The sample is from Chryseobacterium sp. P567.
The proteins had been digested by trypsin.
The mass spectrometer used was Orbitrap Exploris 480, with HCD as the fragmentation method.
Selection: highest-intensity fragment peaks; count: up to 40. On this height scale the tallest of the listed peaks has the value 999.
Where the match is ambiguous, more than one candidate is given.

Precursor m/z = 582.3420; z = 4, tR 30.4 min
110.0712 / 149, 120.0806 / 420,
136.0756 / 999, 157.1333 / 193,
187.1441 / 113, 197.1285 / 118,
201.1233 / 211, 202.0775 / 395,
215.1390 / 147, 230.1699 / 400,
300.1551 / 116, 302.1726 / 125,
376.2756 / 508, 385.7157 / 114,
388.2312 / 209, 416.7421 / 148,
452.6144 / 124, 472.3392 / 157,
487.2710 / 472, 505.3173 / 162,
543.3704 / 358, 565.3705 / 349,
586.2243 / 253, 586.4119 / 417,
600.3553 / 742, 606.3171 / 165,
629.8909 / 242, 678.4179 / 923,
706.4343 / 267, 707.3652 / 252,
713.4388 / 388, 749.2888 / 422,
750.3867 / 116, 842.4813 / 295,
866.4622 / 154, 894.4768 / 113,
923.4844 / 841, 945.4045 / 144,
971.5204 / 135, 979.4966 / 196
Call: (+229.16)-GAEILEEPEGEK(+229.16)PIK(+229.16)
Certainty: 99%
Modified residues: a TMT 6/10/11-plex tag on the N-terminus, a TMT 6/10/11-plex tag on K12 and a TMT 6/10/11-plex tag on K15 | Formula: C96[13C]12H179N20[15N]3O32 | Calculated mass: 2325.3400 Da | Error: -0.5 ppm | Bond coverage: 10 of 14 | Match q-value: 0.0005 | Protein match: Nuclease SbcCD subunit D (sbcD, A0A411DPD3) | Residues: 201-215
Annotated peaks: 230.1699 is whole tag; 376.2756 is y1; 452.6144 is y8^3; 472.3392 is y4^2; 487.2710 is b3; 565.3705 is y6^2; 586.4119 is y3; 600.3553 is b4; 629.8909 is y7^2; 678.4179 is y8^2; 713.4388 is b5; 842.4813 is b6; 971.5204 is b7